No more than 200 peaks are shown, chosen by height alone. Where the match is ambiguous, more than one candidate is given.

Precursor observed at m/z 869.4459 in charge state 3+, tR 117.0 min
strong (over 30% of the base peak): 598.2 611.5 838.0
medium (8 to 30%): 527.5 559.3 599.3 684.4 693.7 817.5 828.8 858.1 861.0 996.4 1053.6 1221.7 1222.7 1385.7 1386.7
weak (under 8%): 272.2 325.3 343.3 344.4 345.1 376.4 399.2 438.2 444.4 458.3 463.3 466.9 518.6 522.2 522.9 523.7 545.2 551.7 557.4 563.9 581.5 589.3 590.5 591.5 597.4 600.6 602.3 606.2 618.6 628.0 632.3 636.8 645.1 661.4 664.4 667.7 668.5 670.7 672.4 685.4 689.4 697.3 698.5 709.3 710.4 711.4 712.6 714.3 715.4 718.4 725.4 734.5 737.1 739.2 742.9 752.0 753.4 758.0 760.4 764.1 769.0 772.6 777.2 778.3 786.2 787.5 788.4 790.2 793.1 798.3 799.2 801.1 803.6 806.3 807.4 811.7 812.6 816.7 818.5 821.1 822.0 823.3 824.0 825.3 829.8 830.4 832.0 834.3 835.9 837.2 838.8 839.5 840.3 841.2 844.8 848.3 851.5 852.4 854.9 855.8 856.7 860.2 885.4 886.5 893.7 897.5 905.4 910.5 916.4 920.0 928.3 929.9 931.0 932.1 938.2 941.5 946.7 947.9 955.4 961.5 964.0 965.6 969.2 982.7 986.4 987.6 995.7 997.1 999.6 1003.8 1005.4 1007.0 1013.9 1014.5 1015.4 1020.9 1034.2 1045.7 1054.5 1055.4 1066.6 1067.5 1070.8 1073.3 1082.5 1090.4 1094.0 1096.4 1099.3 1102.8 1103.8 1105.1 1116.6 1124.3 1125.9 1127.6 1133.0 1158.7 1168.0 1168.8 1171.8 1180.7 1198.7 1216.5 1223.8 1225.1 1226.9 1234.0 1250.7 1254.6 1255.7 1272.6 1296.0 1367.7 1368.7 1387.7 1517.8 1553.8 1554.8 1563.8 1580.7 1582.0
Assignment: ANVNPAFDVNETLPAPASSIPSAAPR
Probability: 90%
Modifications: none; Calculated mass: 2605.3136 Da; Precursor error: +0.9 ppm; Bond coverage: 10 of 25; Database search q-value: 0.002; From protein: Transmembrane protein (PAPYR_3475, A0ABQ8UMN6); Location: 48-73; Protein's organism: Paratrimastix pyriformis; Observed mass: 2605.316 Da; Residues the ladder does not order: A1-N4, P5-F7, D8-T12, P14-A15, P16-A17, S19-I20, P21-A23, P25-R26
Labelled peaks:
272.2  y2
343.3  y3
399.2  b4
527.5  y11++
598.2  y6
599.3  y6 13C
611.5  y13++
684.4  b13-H2O++
693.7  b13++
714.3  b7
715.4  b7 13C
798.3  y8
799.2  y8 13C
885.4  y9
886.5  y9 13C
1053.6  y11
1054.5  y11 13C
1221.7  y13
1222.7  y13 13C
1272.6  b12
1385.7  b13
1553.8  b15
1554.8  b15 13C

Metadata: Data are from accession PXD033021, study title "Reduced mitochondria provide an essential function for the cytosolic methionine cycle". Sampled organism(s): Paratrimastix pyriformis. Digestion enzyme: trypsin. The peptide ions were fragmented by CID; the mass spectrometer was Orbitrap Fusion. Fragments were measured at unit resolution, so match them within 0.5 m/z.